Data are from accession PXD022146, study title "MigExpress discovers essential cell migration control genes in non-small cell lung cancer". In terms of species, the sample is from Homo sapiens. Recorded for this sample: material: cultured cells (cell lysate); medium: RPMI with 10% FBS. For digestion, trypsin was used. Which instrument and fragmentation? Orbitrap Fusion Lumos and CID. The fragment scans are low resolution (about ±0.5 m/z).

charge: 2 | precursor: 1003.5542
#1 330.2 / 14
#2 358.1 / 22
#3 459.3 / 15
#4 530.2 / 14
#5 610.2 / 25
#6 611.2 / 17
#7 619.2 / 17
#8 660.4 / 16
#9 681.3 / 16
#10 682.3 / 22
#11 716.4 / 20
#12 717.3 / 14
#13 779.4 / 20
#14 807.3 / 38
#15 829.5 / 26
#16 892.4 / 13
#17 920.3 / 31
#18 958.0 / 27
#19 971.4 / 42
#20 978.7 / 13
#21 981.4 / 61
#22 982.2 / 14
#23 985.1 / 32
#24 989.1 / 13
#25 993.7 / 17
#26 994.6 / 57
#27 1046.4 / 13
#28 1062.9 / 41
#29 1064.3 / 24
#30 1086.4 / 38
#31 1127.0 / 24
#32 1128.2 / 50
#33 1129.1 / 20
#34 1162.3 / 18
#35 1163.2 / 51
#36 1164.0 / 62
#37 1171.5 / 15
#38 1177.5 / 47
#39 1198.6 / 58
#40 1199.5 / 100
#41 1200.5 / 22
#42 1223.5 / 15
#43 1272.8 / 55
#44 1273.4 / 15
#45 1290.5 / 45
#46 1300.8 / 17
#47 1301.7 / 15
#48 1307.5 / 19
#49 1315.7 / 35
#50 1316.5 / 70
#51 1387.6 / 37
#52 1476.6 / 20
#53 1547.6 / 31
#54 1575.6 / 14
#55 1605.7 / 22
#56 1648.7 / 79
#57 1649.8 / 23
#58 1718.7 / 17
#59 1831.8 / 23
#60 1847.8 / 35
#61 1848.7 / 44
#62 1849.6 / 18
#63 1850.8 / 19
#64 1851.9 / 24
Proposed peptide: (tmt)-QTC(cam)STLSGLLWELIR
ID confidence: 99%
PTMs: a TMT 6/10/11-plex tag on the N-terminus and carbamidomethylation on C3
Explained intensity: 44%
Cleavages seen: 13 of 14
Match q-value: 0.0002
Protein: Argininosuccinate lyase (ASL, P04424)
Residues the ladder does not order: S7-G8
Peak annotations: y4 (530.2), y5 (716.4), y6 (829.5), y9 (1086.4), y10 (1199.5), y11 (1300.8), y12 (1387.6), y13 (1547.6), y14 (1648.7), b1 (358.1), b2 (459.3), b3 (619.2), b5 (807.3), b6 (920.3), b8 (1064.3), b9 (1177.5), b10 (1290.5), b11 (1476.6), b12 (1605.7), b13 (1718.7), b14 (1831.8), b8-18 (1046.4), a1 (330.2), a6 (892.4), p-18^2 (994.6), y10 iso1 (1200.5), y11 iso1 (1301.7), y14 iso1 (1649.8)